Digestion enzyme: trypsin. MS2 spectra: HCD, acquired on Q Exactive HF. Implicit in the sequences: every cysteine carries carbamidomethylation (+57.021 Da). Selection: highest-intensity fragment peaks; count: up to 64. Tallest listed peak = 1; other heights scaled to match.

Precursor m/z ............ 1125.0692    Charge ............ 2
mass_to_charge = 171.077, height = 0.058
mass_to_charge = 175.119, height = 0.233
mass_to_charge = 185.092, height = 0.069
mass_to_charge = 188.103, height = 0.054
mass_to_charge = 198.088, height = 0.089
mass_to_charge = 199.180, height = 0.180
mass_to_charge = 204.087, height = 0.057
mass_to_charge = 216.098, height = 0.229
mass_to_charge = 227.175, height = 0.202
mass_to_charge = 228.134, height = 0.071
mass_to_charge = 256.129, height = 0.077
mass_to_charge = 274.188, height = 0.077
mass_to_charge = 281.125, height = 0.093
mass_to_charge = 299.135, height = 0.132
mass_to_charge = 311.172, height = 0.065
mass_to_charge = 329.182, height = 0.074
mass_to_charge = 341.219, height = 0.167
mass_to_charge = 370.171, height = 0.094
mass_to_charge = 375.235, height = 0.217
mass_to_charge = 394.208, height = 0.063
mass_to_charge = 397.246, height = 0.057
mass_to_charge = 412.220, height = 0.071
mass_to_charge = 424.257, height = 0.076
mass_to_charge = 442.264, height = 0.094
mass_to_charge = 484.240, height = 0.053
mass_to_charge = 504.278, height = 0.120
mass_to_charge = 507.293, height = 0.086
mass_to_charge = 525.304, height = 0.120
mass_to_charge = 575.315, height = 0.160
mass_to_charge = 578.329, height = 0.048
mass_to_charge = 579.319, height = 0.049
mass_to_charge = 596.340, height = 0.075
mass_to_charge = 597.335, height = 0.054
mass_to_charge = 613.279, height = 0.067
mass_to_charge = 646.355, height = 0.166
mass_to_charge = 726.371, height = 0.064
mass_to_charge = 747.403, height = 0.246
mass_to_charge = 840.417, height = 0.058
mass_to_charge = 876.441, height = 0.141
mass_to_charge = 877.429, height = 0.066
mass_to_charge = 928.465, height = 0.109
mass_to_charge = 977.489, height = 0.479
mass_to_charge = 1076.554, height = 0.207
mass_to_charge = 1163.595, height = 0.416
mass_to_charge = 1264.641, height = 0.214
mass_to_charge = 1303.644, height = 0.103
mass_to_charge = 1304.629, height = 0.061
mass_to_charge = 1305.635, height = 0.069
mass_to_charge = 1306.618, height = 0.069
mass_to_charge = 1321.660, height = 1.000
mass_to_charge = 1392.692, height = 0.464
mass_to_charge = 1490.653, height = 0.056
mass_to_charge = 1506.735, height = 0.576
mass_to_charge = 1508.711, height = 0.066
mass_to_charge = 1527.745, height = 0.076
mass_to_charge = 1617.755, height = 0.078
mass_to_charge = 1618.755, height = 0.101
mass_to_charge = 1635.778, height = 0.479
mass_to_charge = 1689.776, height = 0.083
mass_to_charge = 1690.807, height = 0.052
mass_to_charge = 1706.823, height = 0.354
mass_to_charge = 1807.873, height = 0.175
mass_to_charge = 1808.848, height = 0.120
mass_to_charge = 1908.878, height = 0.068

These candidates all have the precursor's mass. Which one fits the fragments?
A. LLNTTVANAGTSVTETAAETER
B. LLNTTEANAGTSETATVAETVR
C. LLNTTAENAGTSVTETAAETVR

Pick C, LLNTTAENAGTSVTETAAETVR. Matched b and y ions per candidate: 7 for A, 18 for B and 22 for C.

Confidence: confident
Fragment ions: 175.119: y1+ | 274.188: y2+ | 375.235: y3+ | 504.278: y4+ | 575.315: y5+ | 646.355: y6+ | 747.403: y7+ | 876.441: y8+ | 977.489: y9+ | 1076.554: y10+ | 1163.595: y11+ | 1264.641: y12+ | 1321.660: y13+ | 1392.692: y14+ | 1506.735: y15+ | 1635.778: y16+ | 1706.823: y17+ | 1807.873: y18+ | 227.175: b2+ | 341.219: b3+ | 442.264: b4+ | 928.465: b9+ | 1303.644: y13-H2O+ | 1304.629: y13-NH3+ | 1617.755: y16-H2O+ | 1618.755: y16-NH3+ | 1689.776: y17-NH3+ | 424.257: b4-H2O+ | 525.304: b5-H2O+ | 596.340: b6-H2O+ | 726.371: b7-NH3+ | 840.417: b8-NH3+ | 199.180: a2+ | 188.103: internal NT-CO | 198.088: internal NT-H2O | 216.098: internal NT | 228.134: internal LN | 311.172: internal LNT-H2O | 329.182: internal LNT | 1305.635: y13-NH3+ 13C